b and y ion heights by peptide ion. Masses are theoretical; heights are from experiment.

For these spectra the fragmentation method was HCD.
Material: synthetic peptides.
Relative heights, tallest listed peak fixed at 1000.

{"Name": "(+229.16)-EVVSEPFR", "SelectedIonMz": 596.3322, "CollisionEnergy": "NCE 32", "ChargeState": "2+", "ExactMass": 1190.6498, "mz": [773.424,419.240,175.119,359.213,644.382,557.350,833.452,458.281,1017.545,734.383,635.315,870.477,548.283,322.187], "abundance": [1000,810,410,330,300,270,260,250,170,150,120,90,30,20], "label": ["b5","y3","y1","b1","b4","b3","y7","b2","b7","y6","y5","b6","y4","y2"]}

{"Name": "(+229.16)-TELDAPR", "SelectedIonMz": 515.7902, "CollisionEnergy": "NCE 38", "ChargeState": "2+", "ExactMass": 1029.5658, "mz": [343.209,688.371,175.119,460.260,759.409,272.172,331.218,573.345,571.320,700.362,458.236], "abundance": [1000,720,300,150,140,100,70,70,60,30,20], "label": ["y3","b4","y1","b2","b5","y2","b1","b3","y5","y6","y4"]}

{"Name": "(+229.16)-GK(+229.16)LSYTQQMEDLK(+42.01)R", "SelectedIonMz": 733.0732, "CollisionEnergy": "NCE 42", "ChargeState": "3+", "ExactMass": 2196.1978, "mz": [458.309,175.119,422.786,554.842,618.871,504.318,573.336,682.901,379.270,345.224,322.728,287.192,644.450,833.419,702.378,844.566,961.477,1190.583,870.456,757.534,1089.536,748.421,1007.629,1108.677,1236.735,1440.679,1012.050,1353.647], "abundance": [1000,960,460,260,250,240,230,170,160,140,130,110,110,110,90,60,60,60,50,40,40,30,30,30,30,30,20,20], "label": ["y3","y1","b4(2+)","b6(2+)","b7(2+)","b5(2+)","y4","b8(2+)","b3(2+)","y2","b2(2+)","b1","b2","y6","y5","b4","y7","y9","b11(2+)","b3","y8","b9(2+)","b5","b6","b7","y11","b13(2+)","y10"]}